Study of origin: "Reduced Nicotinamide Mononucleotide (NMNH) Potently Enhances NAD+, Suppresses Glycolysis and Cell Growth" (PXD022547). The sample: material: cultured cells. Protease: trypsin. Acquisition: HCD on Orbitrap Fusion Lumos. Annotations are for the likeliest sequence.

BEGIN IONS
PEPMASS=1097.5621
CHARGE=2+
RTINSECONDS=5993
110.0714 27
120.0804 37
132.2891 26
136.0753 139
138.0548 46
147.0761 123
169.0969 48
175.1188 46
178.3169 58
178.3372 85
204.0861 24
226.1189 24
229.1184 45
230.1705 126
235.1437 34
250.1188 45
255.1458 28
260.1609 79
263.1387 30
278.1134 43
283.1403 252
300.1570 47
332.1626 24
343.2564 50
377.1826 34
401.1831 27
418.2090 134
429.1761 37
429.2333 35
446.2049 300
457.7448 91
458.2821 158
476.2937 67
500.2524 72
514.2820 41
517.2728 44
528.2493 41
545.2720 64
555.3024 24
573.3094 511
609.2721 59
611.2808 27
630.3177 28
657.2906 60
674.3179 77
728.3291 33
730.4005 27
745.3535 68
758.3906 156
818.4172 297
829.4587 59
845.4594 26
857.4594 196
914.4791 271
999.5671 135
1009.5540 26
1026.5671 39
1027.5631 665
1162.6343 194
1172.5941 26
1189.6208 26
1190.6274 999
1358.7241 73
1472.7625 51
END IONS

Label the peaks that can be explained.
y1: 147.0761
y2: 260.1609
b1: 343.2564
b2: 458.2821
b3: 573.3094
b5: 758.3906
b6: 857.4594
b7: 914.4791
b8: 1027.5631
b9: 1190.6274
b11: 1358.7241
b12: 1472.7625
b3-H2O: 555.3024
b8-H2O: 1009.5540
a6: 829.4587
a8: 999.5671
a9: 1162.6343
int(PA): 169.0969
int(VE): 229.1184
int(YV-CO): 235.1437
int(NY-CO): 250.1188
int(YV): 263.1387
int(NY): 278.1134
int(PAN): 283.1403
int(VEA): 300.1570
int(YPA): 332.1626
int(NYV): 377.1826
int(YPAN): 446.2049
int(PANYV): 545.2720
int(PANYVE): 674.3179
imm. Y: 136.0753
whole tag: 230.1705

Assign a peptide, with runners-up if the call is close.
#1 (tmt)-LDN(deam)GQVGLYPANYVEAIQ (confidence 99%)

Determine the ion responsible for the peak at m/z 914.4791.
m/z 914.4791 corresponds to b7, i.e. the first 7 residues (LDNGQVG), charge 1+.

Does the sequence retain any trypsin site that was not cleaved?
Missed cleavages: none.